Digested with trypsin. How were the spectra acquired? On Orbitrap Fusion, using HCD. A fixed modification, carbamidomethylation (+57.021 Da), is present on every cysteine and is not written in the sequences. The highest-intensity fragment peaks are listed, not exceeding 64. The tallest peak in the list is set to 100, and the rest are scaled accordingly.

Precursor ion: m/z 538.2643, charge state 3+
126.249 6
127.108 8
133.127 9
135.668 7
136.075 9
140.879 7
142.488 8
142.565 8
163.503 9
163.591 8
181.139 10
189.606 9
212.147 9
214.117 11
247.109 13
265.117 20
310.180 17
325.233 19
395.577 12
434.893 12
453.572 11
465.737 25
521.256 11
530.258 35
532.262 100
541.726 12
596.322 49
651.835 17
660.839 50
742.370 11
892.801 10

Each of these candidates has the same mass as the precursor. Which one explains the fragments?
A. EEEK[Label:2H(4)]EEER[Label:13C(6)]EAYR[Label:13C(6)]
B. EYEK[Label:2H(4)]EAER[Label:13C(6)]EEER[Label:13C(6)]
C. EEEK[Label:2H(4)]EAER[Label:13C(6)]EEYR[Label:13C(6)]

B: EYEK[Label:2H(4)]EAER[Label:13C(6)]EEER[Label:13C(6)]. b and y ions matched to peaks: 2 for A, 7 for B and 2 for C.

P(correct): 0.99
Peaks accounted for:
- y1 +R[Label:13C(6)], 181.139
- y2 +E, 310.180
- y7++, 465.737
- y8++ +E, 530.258
- y9++ +K[Label:2H(4)], 596.322
- y10++ +E, 660.839
- y11++ +Y, 742.370
- y8-H2O++, 521.256
- y10-H2O++, 651.835
- a2, 265.117
- prec-H2O+++, 532.262
- imm(Y), 136.075